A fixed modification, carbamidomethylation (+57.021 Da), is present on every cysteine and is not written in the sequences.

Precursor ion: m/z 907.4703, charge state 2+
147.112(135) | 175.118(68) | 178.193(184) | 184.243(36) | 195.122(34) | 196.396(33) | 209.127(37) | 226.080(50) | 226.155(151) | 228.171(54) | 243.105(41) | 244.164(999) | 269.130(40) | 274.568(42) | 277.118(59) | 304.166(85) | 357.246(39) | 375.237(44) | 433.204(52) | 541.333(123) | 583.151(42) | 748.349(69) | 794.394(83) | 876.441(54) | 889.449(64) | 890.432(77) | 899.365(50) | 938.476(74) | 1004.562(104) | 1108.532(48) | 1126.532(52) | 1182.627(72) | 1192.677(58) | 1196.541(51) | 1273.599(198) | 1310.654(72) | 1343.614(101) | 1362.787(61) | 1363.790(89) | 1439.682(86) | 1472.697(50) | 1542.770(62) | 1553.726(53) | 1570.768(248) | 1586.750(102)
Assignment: VKFEEDKSYFPSIPK
Match probability: 99%
Backbone bonds with an ion: 10 of 14; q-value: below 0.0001; Protein match: Unconventional myosin-VIIa (MYO7A, Q13402); Species: Homo sapiens; Measured neutral mass: 1812.926 Da; Order not fixed by the main ion series: V1-K2, E5-D6, S8-Y9, P11-S12
Assigned peaks:
147.11	y1
226.16	y2-H2O
228.17	b2
244.16	y2
277.12	int. FE
357.25	y3
375.24	b3
541.33	y5
748.35	b6
876.44	b7
1108.53	b9-H2O
1126.53	b9
1273.60	b10
1310.65	y11
1439.68	y12
1542.77	a13
1553.73	b13-NH3
1570.77	b13
1586.75	y13

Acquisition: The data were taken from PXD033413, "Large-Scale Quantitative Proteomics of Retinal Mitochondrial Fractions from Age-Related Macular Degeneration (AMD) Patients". Species sampled: Homo sapiens. Sample details: material: retinal pigment epithelium, organelle-enriched fraction; clinical group: early AMD (Minnesota Grading System stage 2). For digestion, trypsin was used. Run on Orbitrap Fusion Lumos.